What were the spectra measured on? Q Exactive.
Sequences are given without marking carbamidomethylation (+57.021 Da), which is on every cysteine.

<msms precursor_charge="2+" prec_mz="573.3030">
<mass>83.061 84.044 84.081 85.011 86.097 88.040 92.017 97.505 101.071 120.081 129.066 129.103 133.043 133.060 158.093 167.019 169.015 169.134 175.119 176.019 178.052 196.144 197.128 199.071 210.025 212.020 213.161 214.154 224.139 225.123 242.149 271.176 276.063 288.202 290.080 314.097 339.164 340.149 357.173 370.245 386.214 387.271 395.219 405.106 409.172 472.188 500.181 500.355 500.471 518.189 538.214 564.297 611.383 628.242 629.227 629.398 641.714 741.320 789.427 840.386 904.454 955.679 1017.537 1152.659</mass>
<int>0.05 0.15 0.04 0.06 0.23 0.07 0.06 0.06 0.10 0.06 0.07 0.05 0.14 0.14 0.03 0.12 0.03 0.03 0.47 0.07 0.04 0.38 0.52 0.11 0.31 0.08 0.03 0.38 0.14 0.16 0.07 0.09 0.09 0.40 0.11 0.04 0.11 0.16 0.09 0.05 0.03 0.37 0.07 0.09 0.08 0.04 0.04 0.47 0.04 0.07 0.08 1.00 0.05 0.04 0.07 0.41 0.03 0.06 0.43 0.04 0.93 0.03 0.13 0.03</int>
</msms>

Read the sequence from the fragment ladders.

The precursor, m/z 573.3030 with charge state 2+, has neutral mass 1144.591 Da.

y ladder as read from the C-terminus, with water plus a proton (19.018) as the base:
y1 175.119: +156.101 = R
y2 288.202: +113.083 = L/I
y3 387.271: +99.069 = V
y4 500.355: +113.084 = L/I
y5 629.398: +129.043 = E
y6 789.427: +160.029 = C(+57.02)
y7 904.454: +115.027 = D
y8 1017.537: +113.083 = L/I
Mass difference, last y ion to MH+: 128.06 = Q

We read the b series from the N-terminus, starting from a proton (1.007):
b2 242.149: +241.142 = perhaps L/I + Q (order unknown)
b3 357.173: +115.024 = D

We match the spectrum to QLDCEIVIR, calculated mass 1144.591 Da. Note that the steps do not separate L from I.

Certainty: 0.99
Annotated peaks: 84.044 = imm(E-H2O), 86.097 = imm(L/I), 88.040 = imm(D), 101.071 = a1, 133.043 = imm(C(cam)), 158.093 = y1-NH3, 175.119 = y1, 213.161 = internal IV, 214.154 = a2, 224.139 = b2-H2O, 225.123 = b2-NH3, 242.149 = b2, 271.176 = y2-NH3, 276.063 = internal DC, 288.202 = y2, 290.080 = internal CE, 339.164 = b3-H2O, 340.149 = b3-NH3, 357.173 = b3, 370.245 = y3-NH3, 386.214 = y6-H2O²⁺, 387.271 = y3, 395.219 = y6²⁺, 405.106 = internal DCE, 500.181 = b4-NH3, 500.355 = y4, 518.189 = internal LDCE, 564.297 = p-H2O²⁺, 611.383 = y5-H2O, 628.242 = b5-H2O, 629.227 = b5-NH3, 629.398 = y5, 741.320 = b6-H2O, 789.427 = y6, 840.386 = b7-H2O, 904.454 = y7, 1017.537 = y8